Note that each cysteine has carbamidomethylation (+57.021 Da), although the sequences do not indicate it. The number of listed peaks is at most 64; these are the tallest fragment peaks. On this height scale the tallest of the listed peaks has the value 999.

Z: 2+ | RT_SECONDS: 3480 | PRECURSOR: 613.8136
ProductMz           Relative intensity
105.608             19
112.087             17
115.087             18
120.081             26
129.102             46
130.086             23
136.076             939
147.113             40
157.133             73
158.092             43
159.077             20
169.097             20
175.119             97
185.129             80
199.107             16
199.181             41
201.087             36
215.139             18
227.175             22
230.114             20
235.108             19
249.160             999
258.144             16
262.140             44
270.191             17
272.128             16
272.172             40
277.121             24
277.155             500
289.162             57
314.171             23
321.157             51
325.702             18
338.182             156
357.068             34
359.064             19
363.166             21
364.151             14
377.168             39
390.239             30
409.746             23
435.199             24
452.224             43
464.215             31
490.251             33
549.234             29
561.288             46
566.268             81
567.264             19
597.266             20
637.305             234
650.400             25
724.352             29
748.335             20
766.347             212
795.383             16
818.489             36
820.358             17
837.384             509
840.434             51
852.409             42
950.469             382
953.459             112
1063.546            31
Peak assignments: R-NH3 immonium = 112.087; Y immonium = 136.076; internal-IA-CO = 157.133; y1-NH3 = 158.092; y1 = 175.119; internal-IA = 185.129; internal-LI-CO = 199.181; internal-AE = 201.087; internal-LI = 227.175; a2 = 249.160; b2 = 277.155; y3 = 289.162; internal-IAE = 314.171; b3 = 390.239; y4-NH3 = 435.199; y4 = 452.224; y5 = 566.268; y6 = 637.305; y7-H2O = 748.335; y7 = 766.347; y8-NH3 = 820.358; y8 = 837.384; y9 = 950.469; y10 = 1063.546
Likeliest peptide: YLIAEANYGGR (confidence 99%)
Modified residues: none | Formula: C55H83N15O17 | Theoretical neutral mass: 1225.6091 Da | Precursor error: +2.9 ppm | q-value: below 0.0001 | Source protein: Dynein-1-beta heavy chain, flagellar inner arm I1 complex (DHC10, Q9MBF8) | Position in protein: 4124-4134 | Protein's organism: Chlamydomonas reinhardtii | Precursor neutral mass: 1225.613 Da | Residues the ladder does not order: none

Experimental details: The sample derives from Chlamydomonas reinhardtii. Sample details: strain: 21gr (CC-1690, mt+); genotype: wild type; material: cilia. The proteins were cleaved with trypsin. The fragmentation method was HCD, and the measurements were made on Q Exactive HF.